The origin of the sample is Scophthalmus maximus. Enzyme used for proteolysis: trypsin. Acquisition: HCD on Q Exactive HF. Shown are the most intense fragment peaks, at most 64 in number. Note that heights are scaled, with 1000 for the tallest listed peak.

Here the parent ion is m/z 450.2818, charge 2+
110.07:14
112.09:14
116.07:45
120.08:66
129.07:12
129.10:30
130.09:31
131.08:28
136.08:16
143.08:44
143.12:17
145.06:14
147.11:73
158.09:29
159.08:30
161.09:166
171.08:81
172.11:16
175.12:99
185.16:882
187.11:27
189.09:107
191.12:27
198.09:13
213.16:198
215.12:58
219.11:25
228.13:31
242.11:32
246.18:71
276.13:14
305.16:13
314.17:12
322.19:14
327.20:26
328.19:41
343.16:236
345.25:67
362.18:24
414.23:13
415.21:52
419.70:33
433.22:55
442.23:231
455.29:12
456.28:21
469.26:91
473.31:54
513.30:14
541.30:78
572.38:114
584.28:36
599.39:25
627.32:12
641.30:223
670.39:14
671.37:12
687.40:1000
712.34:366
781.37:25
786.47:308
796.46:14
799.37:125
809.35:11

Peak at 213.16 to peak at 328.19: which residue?
The interval measures 115.03 and matches aspartate (D), residue mass 115.03.

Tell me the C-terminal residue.
K = lysine.

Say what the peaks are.
- y1, 147.11
- y2, 246.18
- y3, 345.25
- y4, 473.31
- y5, 572.38
- y6, 687.40
- y7, 786.47
- b2, 213.16
- b3, 328.19
- y1-H2O, 129.10
- y1-NH3, 130.09
- y4-NH3, 456.28
- a2, 185.16
- int VQ, 228.13
- int VDV, 314.17
- int VQV, 327.20
- int DVQ, 343.16
- int VDVQ, 442.23

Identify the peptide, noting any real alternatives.
LVDVQVVK
Est. probability: 99%
Probably mixed in: TSAGDFFR (2+, m/z 450.71): y1 175.12, b2 189.09, y2 322.19, y3 469.26, y4 584.28, y5 641.30, y6 712.34, y7 799.37